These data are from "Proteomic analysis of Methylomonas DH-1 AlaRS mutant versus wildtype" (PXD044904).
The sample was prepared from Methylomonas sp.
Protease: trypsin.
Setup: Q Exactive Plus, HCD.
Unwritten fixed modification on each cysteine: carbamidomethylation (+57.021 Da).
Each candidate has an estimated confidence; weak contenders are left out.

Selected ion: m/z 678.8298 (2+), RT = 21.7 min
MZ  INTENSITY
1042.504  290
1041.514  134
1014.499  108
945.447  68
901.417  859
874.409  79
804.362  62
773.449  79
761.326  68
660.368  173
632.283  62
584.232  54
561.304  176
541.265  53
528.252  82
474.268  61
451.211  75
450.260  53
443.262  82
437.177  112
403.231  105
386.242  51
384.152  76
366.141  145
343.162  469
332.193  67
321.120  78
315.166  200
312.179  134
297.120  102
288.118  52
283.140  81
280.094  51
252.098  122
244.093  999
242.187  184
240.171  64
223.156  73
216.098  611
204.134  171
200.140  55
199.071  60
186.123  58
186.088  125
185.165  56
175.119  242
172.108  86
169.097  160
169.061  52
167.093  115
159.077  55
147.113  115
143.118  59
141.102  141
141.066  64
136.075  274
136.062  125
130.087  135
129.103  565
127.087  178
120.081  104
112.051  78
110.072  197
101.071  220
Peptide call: TNVPALEACPQ(+0.98)R (0.95)
Modified residues: deamidation on Q11
Error: -3.9 ppm
Cleavages seen: 7 of 11
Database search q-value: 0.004
Fragment assignments: y1 175.119; b2-17 199.071; b2 216.098; b3 315.166; y5 632.283; y6 761.326; y7 874.409; y8 945.447; y9 1042.504